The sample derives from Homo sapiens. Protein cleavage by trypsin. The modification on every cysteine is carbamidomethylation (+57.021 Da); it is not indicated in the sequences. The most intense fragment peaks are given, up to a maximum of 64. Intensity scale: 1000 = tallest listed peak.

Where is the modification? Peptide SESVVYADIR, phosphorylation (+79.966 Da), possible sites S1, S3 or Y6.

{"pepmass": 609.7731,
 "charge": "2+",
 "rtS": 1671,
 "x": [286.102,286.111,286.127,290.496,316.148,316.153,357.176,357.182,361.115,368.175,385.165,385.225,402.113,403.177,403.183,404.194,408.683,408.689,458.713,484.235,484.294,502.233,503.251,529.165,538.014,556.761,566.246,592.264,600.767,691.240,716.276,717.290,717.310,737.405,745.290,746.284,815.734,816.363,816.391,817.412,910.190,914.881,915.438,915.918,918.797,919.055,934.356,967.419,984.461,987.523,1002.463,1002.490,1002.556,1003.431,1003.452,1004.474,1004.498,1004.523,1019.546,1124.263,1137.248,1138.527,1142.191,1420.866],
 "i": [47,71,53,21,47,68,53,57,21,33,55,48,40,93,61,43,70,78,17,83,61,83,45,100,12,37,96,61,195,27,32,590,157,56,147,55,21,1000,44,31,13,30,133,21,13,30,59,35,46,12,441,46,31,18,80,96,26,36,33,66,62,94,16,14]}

A fit to y5 at 717.290, y6 at 816.363 and y7 at 915.438 is obtained with Y6 and not with S3. With the modification on Y6 there is a fit to y5 at 717.290, y6 at 816.363 and y8 at 1002.463; with it on S1 there is not. The position is Y6, as in SESVVY[+79.9663]ADIR.

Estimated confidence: confident, 99%
Fragment matches:
286.102 → b3-18
316.148 → int ESV
385.165 → b4-18
385.225 → y3-18
403.183 → b4
408.689 → y6^2
484.235 → b5-18
600.767 → p-18^2
717.290 → y5
745.290 → b6
816.363 → y6
915.438 → y7
984.461 → y8-18
1002.463 → y8